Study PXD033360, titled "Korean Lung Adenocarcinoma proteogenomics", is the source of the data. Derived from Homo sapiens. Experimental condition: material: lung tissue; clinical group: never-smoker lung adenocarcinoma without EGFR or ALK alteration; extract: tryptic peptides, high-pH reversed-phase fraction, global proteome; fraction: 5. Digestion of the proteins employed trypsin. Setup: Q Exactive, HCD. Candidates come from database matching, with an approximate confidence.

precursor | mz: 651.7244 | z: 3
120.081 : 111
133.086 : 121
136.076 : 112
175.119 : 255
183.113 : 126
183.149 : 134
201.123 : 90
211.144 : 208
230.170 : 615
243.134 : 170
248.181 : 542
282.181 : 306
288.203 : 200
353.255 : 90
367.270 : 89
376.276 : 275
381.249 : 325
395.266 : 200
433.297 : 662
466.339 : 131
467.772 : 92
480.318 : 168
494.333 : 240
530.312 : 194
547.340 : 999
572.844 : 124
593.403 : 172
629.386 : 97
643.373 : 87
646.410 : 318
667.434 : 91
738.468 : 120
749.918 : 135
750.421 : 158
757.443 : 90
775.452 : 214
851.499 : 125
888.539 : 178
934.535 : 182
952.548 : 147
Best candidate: LPLAVVGSNTIIEVNGK[+229.1629] (99%)
Error: +0.2 ppm
Cleavages seen: 12 of 16
From protein: Septin-7 (SEPTIN7, Q16181)
Protein positions: 244-260
Species: Homo sapiens
Neutral mass: 1952.151 Da
Stretches of unproven order: L1-P2, L3-A4, G7-N9
Assignments:
ion	m/z
a(2)	183.149
b(2)	211.144
whole tag	230.170
int. IE	243.134
int. PLA	282.181
a(4)	367.270
y(1)	376.276
int. PLAV	381.249
b(4)	395.266
y(2)	433.297
a(5)	466.339
int. PLAVV	480.318
b(5)	494.333
y(3)-NH3	530.312
y(3)	547.340
b(6)	593.403
y(4)-NH3	629.386
y(10)-H2O++	643.373
y(4)	646.410
y(5)-H2O	757.443
y(5)	775.452
b(9)	851.499
y(6)	888.539
b(10)-H2O	934.535
b(10)	952.548